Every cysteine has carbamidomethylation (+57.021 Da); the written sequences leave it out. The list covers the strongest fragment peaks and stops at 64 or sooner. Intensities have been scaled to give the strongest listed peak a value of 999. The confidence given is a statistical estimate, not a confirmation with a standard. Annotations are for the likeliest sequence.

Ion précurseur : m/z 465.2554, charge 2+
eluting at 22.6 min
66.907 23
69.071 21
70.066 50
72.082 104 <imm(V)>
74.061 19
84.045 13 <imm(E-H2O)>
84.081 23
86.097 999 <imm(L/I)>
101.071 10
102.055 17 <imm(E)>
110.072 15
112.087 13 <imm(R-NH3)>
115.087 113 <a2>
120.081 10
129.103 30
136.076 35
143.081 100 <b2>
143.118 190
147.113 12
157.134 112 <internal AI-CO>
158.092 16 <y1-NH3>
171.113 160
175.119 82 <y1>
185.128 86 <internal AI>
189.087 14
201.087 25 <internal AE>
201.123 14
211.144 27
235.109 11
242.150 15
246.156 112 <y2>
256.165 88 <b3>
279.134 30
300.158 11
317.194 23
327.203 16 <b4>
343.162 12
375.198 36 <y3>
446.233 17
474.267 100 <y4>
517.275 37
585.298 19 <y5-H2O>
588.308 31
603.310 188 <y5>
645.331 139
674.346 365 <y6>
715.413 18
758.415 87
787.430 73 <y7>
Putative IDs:
  AAIAEVEAR (99%)
Formula: C39H68N12O14
Precursor neutral mass: 928.496 Da
Probable second peptide in the scan: AVLGAAEAAR [z=2] - b2 171.113, y3 317.194, y4 446.233, y5 517.275, y6 588.308, y7 645.331, y8 758.415

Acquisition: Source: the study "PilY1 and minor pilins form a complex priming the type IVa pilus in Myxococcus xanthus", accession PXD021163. organism=Myxococcus xanthus DK 1622. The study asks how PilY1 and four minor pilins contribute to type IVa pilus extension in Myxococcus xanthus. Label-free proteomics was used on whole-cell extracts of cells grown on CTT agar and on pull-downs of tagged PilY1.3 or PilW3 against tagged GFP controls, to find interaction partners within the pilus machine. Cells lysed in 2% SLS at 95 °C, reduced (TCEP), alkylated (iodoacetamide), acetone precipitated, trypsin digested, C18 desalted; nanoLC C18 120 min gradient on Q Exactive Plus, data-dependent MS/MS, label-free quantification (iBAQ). Sample details: strain: DK1622 derivative. The digestion used trypsin.